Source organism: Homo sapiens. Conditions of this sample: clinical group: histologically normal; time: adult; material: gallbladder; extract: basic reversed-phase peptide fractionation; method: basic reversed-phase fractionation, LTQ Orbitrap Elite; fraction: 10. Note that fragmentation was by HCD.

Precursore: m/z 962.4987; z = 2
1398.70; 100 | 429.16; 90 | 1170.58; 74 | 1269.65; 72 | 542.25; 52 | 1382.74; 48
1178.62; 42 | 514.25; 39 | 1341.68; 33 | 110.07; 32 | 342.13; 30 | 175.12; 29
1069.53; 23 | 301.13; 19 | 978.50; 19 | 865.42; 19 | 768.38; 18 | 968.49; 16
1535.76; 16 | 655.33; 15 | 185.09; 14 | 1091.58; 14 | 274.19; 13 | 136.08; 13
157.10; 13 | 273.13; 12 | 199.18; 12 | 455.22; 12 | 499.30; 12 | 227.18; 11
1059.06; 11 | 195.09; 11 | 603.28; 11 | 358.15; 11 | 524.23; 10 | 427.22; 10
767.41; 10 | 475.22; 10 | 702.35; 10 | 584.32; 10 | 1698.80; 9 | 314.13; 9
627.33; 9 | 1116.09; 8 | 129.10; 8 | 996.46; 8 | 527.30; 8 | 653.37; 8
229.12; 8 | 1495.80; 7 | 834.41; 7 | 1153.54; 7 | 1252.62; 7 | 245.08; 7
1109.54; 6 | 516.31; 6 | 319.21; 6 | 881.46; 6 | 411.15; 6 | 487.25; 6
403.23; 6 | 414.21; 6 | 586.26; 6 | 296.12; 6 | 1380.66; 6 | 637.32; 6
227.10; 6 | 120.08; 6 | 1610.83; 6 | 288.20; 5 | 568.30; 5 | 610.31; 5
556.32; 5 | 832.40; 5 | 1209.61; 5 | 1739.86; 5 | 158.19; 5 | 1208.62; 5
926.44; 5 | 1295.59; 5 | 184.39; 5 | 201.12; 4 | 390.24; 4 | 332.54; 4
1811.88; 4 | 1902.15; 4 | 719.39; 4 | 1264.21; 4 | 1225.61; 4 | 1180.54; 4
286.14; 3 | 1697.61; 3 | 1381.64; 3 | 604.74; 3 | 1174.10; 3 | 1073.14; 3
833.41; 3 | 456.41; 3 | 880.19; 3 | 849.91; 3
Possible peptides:
1. SPEDIIVTTSNNHIEVR (prob. 99%)
Modified residues: none; Formula: C81H134N24O30; Calculated monoisotopic mass: 1922.9698 Da; Precursor error: +6.8 ppm; Explained intensity: 53%; Protein: Heat shock protein beta-7 (HSPB7, Q9UBY9); Residues: 92-108; Taxon: Homo sapiens; Neutral mass: 1922.983 Da; Residues whose order the peaks leave open: S1-P2
Annotation: 175.12 is y1, 274.19 is y2, 403.23 is y3, 516.31 is y4, 653.37 is y5, 767.41 is y6, 881.46 is y7, 968.49 is y8, 1069.53 is y9, 1170.58 is y10, 1269.65 is y11, 1382.74 is y12, 185.09 is b2, 314.13 is b3, 429.16 is b4, 542.25 is b5, 655.33 is b6, 1252.62 is y11-17, 296.12 is b3-18, 411.15 is b4-18, 524.23 is b5-18, 637.32 is b6-18, 157.10 is a2, 286.14 is a3, 514.25 is a5, 627.33 is a6, 199.18 is int. II-28, 201.12 is int. VT, 227.10 is int. PE, 227.18 is int. II, 229.12 is int. DI, 245.08 is int. ED, 342.13 is int. PED, 455.22 is int. PEDI, 568.30 is int. PEDII, 110.07 is H immonium